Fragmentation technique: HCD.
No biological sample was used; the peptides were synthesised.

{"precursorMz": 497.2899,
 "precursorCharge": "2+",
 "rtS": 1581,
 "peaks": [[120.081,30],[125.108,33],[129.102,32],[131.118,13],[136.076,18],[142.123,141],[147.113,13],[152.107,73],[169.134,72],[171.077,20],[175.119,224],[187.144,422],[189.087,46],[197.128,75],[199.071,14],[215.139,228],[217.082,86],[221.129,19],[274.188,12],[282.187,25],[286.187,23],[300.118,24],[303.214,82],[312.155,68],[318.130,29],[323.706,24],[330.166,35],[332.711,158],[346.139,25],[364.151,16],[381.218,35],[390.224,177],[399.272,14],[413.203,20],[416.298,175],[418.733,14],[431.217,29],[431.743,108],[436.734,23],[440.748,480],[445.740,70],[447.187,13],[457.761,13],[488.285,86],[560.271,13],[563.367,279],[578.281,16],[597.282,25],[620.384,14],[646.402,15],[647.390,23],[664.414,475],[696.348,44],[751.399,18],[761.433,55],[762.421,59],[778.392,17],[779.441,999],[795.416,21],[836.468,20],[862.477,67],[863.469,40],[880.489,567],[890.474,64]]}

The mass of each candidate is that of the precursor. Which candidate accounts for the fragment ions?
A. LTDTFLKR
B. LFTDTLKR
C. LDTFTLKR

A: LTDTFLKR.

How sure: firm
Peak assignments:
- y1, 175.119
- y2, 303.214
- y3, 416.298
- y4, 563.367
- y4^2+, 282.187
- y5, 664.414
- y5^2+, 332.711
- y6, 779.441
- y6^2+, 390.224
- y7, 880.489
- y7^2+, 440.748
- b2, 215.139
- b3, 330.166
- b4, 431.217
- b5, 578.281
- y2-NH3, 286.187
- y3-NH3, 399.272
- y5-H2O, 646.402
- y5-NH3, 647.390
- y5-H2O^2+, 323.706
- y6-H2O, 761.433
- y6-NH3, 762.421
- y6-H2O^2+, 381.218
- y7-H2O, 862.477
- y7-NH3, 863.469
- y7-H2O^2+, 431.743
- b2-H2O, 197.128
- b3-H2O, 312.155
- b4-H2O, 413.203
- b5-H2O, 560.271
- a2, 187.144
- prec-H2O^2+, 488.285
- int TD-CO, 189.087
- int TD-H2O, 199.071
- int TD, 217.082
- int TDT-H2O, 300.118
- int TDT, 318.130
- int DTF-H2O, 346.139
- int DTF, 364.151
- imm(F), 120.081